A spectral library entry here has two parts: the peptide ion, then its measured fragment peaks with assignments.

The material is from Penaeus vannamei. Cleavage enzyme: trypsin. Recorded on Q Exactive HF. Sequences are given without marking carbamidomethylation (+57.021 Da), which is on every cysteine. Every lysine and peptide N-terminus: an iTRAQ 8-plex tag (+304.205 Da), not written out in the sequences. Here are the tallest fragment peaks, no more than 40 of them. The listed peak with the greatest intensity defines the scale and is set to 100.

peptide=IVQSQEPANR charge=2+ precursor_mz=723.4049
mz 110.072 intensity 17
mz 127.039 intensity 14
mz 136.076 intensity 30
mz 139.087 intensity 17
mz 141.093 intensity 37
mz 143.099 intensity 19
mz 145.099 intensity 25
mz 147.110 intensity 29
mz 149.117 intensity 16
mz 163.111 intensity 18
mz 175.119 intensity 48 (y1)
mz 201.183 intensity 56
mz 203.184 intensity 42
mz 205.190 intensity 21
mz 219.193 intensity 37
mz 221.195 intensity 27
mz 223.201 intensity 14
mz 305.207 intensity 32
mz 362.230 intensity 40
mz 418.291 intensity 60 (b1)
mz 448.280 intensity 15
mz 457.252 intensity 42 (y4)
mz 517.360 intensity 17 (b2)
mz 613.689 intensity 43
mz 614.021 intensity 64
mz 614.355 intensity 100
mz 618.441 intensity 18
mz 620.434 intensity 17
mz 668.375 intensity 20
mz 767.927 intensity 23
mz 768.428 intensity 27
mz 801.383 intensity 16 (y7)
mz 827.364 intensity 15
mz 920.528 intensity 20
mz 921.029 intensity 32
mz 929.447 intensity 20 (y8)
mz 1028.512 intensity 51 (y9)
mz 1111.596 intensity 15
mz 1141.598 intensity 52
mz 1299.694 intensity 15
Certainty: 99%

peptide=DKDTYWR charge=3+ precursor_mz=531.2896
mz 110.071 intensity 16
mz 136.076 intensity 27 (Imm-Y)
mz 141.093 intensity 42
mz 147.109 intensity 39
mz 149.116 intensity 12
mz 153.106 intensity 12
mz 158.092 intensity 15 (y1-NH3)
mz 159.091 intensity 54 (Imm-W)
mz 159.104 intensity 24
mz 175.119 intensity 95 (y1)
mz 201.181 intensity 14
mz 203.184 intensity 99
mz 205.190 intensity 29
mz 219.192 intensity 15
mz 221.194 intensity 55
mz 305.205 intensity 15
mz 344.170 intensity 29 (y2-NH3)
mz 420.233 intensity 57 (b1)
mz 426.232 intensity 27
mz 426.765 intensity 15 (b2^2+)
mz 451.312 intensity 15
mz 484.280 intensity 100 (b3^2+)
mz 534.805 intensity 31 (b4^2+)
mz 586.820 intensity 35 (y6^2+)
mz 602.336 intensity 25
mz 604.356 intensity 13
mz 616.336 intensity 28 (b5^2+)
mz 625.309 intensity 86 (y4)
mz 635.333 intensity 13
mz 644.332 intensity 95
mz 663.352 intensity 12
mz 686.336 intensity 42
mz 713.370 intensity 18
mz 714.374 intensity 63
mz 722.372 intensity 21
mz 723.381 intensity 62
mz 740.335 intensity 16 (y5)
mz 983.449 intensity 15
mz 1141.546 intensity 19
mz 1287.648 intensity 14
Certainty: 99%